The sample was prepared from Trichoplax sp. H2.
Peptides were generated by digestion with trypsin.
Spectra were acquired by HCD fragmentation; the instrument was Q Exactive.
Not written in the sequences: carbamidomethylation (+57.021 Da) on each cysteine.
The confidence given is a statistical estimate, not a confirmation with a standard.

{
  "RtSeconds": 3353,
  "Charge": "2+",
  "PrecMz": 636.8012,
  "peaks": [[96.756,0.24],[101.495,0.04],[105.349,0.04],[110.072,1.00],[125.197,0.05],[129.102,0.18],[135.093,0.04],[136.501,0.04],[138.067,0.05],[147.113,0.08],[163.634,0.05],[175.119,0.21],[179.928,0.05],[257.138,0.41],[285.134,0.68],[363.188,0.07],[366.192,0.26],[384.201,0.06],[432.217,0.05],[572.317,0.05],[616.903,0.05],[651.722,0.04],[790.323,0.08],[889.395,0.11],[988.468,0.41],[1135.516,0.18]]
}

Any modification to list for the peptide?
No reportable modification.

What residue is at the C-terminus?
The residue is arginine (R).

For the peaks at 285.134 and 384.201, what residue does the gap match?
The residue mass of valine (V) is 99.068, which matches the gap of 99.067.

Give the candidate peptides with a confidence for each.
HFVVNEDQER
Certainty: firm
Other possibilities: none close

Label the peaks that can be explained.
mz,ion
110.072,imm. H
175.119,y1
257.138,a2
285.134,b2
366.192,b3-H2O
384.201,b3
432.217,y3
790.323,y6
889.395,y7
988.468,y8
1135.516,y9

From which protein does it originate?
UDP-glucose:glycoprotein glucosyltransferase 1 (TRIADDRAFT_52234, B3RM47, Trichoplax adhaerens), residues 213 to 222.